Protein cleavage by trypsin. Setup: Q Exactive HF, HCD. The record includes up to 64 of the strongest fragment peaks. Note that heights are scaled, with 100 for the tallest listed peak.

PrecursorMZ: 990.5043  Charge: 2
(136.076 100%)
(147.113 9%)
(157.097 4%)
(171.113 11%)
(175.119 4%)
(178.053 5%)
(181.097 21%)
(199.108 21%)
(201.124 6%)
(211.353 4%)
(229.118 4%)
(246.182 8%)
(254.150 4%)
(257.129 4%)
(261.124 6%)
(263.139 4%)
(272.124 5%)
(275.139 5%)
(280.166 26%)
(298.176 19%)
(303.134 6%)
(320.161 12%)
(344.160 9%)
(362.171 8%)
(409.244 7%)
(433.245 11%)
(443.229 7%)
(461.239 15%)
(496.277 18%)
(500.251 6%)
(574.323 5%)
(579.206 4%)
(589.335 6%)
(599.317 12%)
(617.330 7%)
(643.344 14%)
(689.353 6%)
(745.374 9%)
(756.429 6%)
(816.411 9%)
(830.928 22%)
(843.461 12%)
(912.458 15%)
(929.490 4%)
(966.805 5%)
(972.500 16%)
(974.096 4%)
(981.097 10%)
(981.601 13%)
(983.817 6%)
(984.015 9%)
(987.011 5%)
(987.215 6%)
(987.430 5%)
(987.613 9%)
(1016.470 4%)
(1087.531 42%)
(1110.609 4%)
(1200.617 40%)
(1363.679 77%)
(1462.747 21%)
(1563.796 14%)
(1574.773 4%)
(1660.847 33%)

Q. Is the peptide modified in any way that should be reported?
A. No, none.

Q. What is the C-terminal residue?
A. K, lysine.

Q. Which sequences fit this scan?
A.
1) GVYPTVYLDESLFSYVK (99%)

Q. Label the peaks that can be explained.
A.
imm(Y): 136.076
y11: 1363.679
y9: 1087.531
y10: 1200.617
y14: 1660.847
int. PTV-H2O: 280.166
y14++: 830.928
int. PT-H2O: 181.097
y12: 1462.747
int. PT: 199.108
int. PTV: 298.176
y4: 496.277
y8: 972.500
y15++: 912.458
int. VYPT: 461.239
y5: 643.344
y13: 1563.796
y7: 843.461
b3: 320.161
b6-H2O: 599.317
int. PT-CO: 171.113
y1: 147.113
int. YPT-H2O: 344.160
int. YPT: 362.171
y2: 246.182
b6: 617.330
y3: 409.244
b5-H2O: 500.251
int. PTVYLD: 689.353
y6: 756.429
int. TV: 201.124
a6: 589.335
int. YP: 261.124
int. PTVYL: 574.323
b2: 157.097
int. VY: 263.139
int. LD: 229.118

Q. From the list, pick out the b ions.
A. b2, b3 and b6.

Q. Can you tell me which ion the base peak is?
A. That peak, m/z 136.076, is imm(Y): the immonium ion of tyrosine.

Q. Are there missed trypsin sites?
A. No site was missed.

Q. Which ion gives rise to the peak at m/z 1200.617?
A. Peak m/z 1200.617 -> y10: the last 10 residues (LDESLFSYVK), charge 1+.